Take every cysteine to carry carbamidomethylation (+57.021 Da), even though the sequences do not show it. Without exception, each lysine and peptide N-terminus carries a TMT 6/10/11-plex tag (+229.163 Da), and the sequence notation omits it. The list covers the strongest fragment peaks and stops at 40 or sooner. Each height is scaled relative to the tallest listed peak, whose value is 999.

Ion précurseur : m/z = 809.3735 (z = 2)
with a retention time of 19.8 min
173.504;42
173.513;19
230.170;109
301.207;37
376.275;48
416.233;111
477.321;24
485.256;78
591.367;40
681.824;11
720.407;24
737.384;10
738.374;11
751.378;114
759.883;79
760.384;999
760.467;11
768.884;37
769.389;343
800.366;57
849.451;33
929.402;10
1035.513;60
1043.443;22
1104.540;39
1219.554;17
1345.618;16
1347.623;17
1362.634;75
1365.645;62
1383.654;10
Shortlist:
  ADS[Phospho]GEEENTK	0.99
Modified residues: phosphorylation on S3; Precursor error: -0.7 ppm; Explained intensity: 67%; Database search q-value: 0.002; From protein: Protein PBDC1 (PBDC1, Q9BVG4); Precursor neutral mass: 1616.732 Da; Order not fixed by the main ion series: G4-E5
Annotated peaks: 230.170 (tag ion), 301.207 (b1), 376.275 (y1), 416.233 (b2), 477.321 (y2), 485.256 (b3-H3PO4), 591.367 (y3), 720.407 (y4), 760.384 (p-H3PO4²⁺), 800.366 (p-H2O²⁺), 849.451 (y5), 929.402 (b7-H3PO4), 1035.513 (y7), 1043.443 (b8-H3PO4), 1104.540 (y8-H3PO4), 1219.554 (y9-H3PO4)

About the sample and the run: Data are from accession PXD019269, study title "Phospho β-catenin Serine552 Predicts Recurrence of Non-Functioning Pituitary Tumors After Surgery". Taxonomy: Homo sapiens. Experimental condition: material: pituitary tumour tissue; clinical group: non-functioning pituitary tumour; extract: TiO2 phosphopeptide enrichment; tmt channels: non-invasive/non-recurrent (126), invasive (127, 129), recurrent (130); fraction: bRPLC fraction 1. Proteins were digested with trypsin. The instrument in this experiment was LTQ Orbitrap; ions were fragmented by HCD.